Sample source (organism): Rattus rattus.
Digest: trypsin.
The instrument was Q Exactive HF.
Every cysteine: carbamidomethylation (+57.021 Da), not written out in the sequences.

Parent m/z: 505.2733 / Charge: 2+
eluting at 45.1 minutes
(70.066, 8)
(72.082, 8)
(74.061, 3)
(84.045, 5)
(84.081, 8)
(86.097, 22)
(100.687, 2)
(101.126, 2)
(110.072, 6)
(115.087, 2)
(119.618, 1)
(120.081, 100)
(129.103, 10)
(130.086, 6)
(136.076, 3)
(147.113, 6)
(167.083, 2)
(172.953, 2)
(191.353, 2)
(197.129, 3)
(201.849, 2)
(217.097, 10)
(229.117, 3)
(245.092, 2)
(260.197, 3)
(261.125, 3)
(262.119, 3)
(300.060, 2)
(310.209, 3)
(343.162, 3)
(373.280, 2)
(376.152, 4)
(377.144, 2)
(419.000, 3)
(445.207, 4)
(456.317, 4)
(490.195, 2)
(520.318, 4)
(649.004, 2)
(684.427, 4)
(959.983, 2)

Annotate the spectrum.
84.081 (K-NH3 immonium); 86.097 (L/I immonium); 120.081 (F immonium); 129.103 (y1-H2O); 130.086 (y1-NH3); 147.113 (y1); 229.117 (internal DI); 245.092 (b2-NH3); 260.197 (y2); 261.125 (internal IM[Oxidation]); 262.119 (b2); 343.162 (internal NDI); 373.280 (y3); 376.152 (internal DIM[Oxidation]); 377.144 (b3); 456.317 (y4-CH4SO); 490.195 (internal NDIM[Oxidation]); 520.318 (y4); 684.427 (y6-CH4SO)

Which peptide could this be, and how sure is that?
FNDIM[Oxidation]LLK, confident

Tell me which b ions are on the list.
b2 and b3.